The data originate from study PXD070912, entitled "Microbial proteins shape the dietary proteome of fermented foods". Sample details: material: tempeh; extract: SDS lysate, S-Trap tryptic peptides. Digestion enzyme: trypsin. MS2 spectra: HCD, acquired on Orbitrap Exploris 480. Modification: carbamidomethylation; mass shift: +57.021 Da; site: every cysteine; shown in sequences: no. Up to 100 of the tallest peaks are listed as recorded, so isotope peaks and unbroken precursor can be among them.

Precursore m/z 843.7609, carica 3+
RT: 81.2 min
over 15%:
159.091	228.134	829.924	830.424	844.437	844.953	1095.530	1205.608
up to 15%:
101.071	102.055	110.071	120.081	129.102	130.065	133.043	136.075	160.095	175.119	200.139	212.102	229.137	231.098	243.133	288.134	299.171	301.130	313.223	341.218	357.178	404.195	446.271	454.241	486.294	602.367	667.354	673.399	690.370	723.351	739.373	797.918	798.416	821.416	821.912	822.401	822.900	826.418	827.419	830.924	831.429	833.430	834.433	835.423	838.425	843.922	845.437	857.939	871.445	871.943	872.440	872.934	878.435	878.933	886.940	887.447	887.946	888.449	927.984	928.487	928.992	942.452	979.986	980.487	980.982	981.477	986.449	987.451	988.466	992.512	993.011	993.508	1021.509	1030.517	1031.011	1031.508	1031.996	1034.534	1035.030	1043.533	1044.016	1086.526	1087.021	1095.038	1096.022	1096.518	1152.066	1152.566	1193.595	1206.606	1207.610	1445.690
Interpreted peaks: {"101.071": "immonium Q", "102.055": "immonium E", "120.081": "immonium F", "133.043": "immonium C(cam)", "159.091": "immonium W", "160.095": "immonium W isotope", "175.119": "y1", "200.139": "a3", "228.134": "b3", "229.137": "b3 isotope", "299.171": "int. AGVA", "313.223": "a4", "341.218": "b4", "446.271": "y4", "454.241": "int. PNNK", "602.367": "y6", "667.354": "y12^2+", "673.399": "y7", "739.373": "b7-H2O", "821.416": "y15-NH3^2+", "821.912": "y15-NH3^2+ isotope", "829.924": "y15^2+", "830.424": "y15^2+ isotope", "830.924": "y15^2+ 2nd isotope", "831.429": "y15^2+ 3rd isotope", "833.430": "y8", "834.433": "y8 isotope", "878.435": "y16-NH3^2+", "878.933": "y16-NH3^2+ isotope", "886.940": "y16^2+", "887.447": "y16^2+ isotope", "887.946": "y16^2+ 2nd isotope", "888.449": "y16^2+ 3rd isotope", "979.986": "y17^2+", "980.487": "y17^2+ isotope", "980.982": "y17^2+ 2nd isotope", "981.477": "y17^2+ 3rd isotope", "1021.509": "y18-H2O^2+", "1030.517": "y18^2+", "1031.011": "y18^2+ isotope", "1031.508": "y18^2+ 2nd isotope", "1086.526": "y19-NH3^2+", "1087.021": "y19-NH3^2+ isotope", "1095.038": "y19^2+", "1095.530": "y19^2+ isotope", "1096.022": "y19^2+ 2nd isotope", "1096.518": "y19^2+ 3rd isotope", "1205.608": "y11", "1206.606": "y11 isotope", "1207.610": "y11 2nd isotope"}
Call: GGLIETWNPNNKPFQCAGVALSR, near certain
Molecular formula: C111H173N33O33S | Theoretical neutral mass: 2528.2594 Da | Share of listed intensity explained: 53% | Bonds covered: 13 of 22 | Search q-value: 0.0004 | Measured neutral mass: 2528.261 Da | Specificity: one end was not made by the enzyme | Order taken from the database: G1-L3, P9-N11, P13-Q15, G18-V19, A20-S22